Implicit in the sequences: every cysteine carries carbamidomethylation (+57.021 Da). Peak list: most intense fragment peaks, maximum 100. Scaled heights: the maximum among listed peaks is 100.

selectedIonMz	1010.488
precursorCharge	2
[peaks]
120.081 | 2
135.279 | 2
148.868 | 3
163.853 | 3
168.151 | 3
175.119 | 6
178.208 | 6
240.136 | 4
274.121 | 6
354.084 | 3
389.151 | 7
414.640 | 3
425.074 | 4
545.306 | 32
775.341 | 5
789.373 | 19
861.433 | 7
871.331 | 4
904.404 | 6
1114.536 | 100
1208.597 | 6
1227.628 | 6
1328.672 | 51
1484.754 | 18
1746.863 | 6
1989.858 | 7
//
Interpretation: LCDFGVTLPLDEN[+0.9840]GVVDR
Est. probability: 0.98
Other possibilities: none
PTMs: deamidation on N13
Molecular formula: C87H138N22O31S
Matched intensity: 83%
Bonds covered: 10 of 17
Measured neutral mass: 2018.961 Da
Matched peaks: 175.119 = y1 | 545.306 = y5 | 789.373 = y7 | 904.404 = y8 | 1114.536 = y10 | 1227.628 = y11 | 1328.672 = y12 | 1484.754 = y14 | 1746.863 = y16 | 274.121 = b2 | 389.151 = b3 | 775.341 = b7-H2O | 120.081 = F immonium

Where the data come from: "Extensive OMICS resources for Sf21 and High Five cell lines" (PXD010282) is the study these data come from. Species in the dataset: Spodoptera frugiperda and Trichoplusia ni. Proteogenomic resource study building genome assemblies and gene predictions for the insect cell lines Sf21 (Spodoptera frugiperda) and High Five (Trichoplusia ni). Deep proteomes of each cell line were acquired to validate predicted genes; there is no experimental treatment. Conditions of this sample: strain: High Five; material: cells; extract: tryptic peptides, high pH reversed-phase prefractionated; method: MaxQuant Andromeda peak list, HCD FTMS. The peptides result from digestion with trypsin. Processing: isotope clusters collapsed and converted to charge 1; other peaks left as measured.